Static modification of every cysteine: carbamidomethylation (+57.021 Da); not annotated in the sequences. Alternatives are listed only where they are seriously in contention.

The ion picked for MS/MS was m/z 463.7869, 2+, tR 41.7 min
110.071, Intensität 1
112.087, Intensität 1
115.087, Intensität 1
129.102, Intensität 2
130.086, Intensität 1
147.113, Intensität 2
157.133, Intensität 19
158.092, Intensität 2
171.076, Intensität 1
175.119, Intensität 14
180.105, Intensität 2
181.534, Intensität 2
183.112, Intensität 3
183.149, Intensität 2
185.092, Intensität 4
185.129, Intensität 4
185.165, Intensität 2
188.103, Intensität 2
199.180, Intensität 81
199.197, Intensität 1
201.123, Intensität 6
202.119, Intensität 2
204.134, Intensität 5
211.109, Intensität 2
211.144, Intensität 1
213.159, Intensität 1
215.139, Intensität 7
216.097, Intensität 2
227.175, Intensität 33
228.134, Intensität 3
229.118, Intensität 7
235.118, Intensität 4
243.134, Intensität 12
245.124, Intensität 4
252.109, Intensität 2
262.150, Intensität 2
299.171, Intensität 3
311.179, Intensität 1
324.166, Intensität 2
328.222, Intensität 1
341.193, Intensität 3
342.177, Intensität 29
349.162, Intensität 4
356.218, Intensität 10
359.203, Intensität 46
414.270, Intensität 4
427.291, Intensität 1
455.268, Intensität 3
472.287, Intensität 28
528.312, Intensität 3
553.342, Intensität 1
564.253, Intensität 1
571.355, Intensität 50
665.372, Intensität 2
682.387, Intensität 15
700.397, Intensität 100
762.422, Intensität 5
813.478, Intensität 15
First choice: LLEVIPSR
Est. probability: 0.99
Other candidates: none in contention
PTMs: none
Calculated monoisotopic mass: 925.5597 Da
Precursor error: -0.5 ppm
Intensity explained: 85%
Protein: Peroxisomal bifunctional enzyme (Ehhadh, Q9DBM2)
Measured neutral mass: 925.559 Da
Stretches of unproven order: none
Peak labels: 112.087 = R-NH3 immonium, 158.092 = y1-NH3, 175.119 = y1, 183.149 = internal IP-CO, 185.092 = internal PS, 185.165 = internal VI-CO, 199.180 = a2, 201.123 = internal EV-CO, 211.109 = internal EV-H2O, 211.144 = internal IP, 213.159 = internal VI, 215.139 = internal LE-CO, 227.175 = b2, 228.134 = y4-NH3++, 229.118 = internal EV, 243.134 = internal LE, 245.124 = y2-NH3, 262.150 = y2, 328.222 = a3, 341.193 = y3-H2O, 342.177 = y3-NH3, 356.218 = b3, 359.203 = y3, 455.268 = precursor-NH3++, 472.287 = y4, 553.342 = y5-H2O, 571.355 = y5, 682.387 = y6-H2O, 700.397 = y6, 813.478 = y7

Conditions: The material is from Mus musculus. Proteins were cut into peptides with trypsin. The instrument was LTQ Orbitrap Elite, and the fragmentation method was HCD.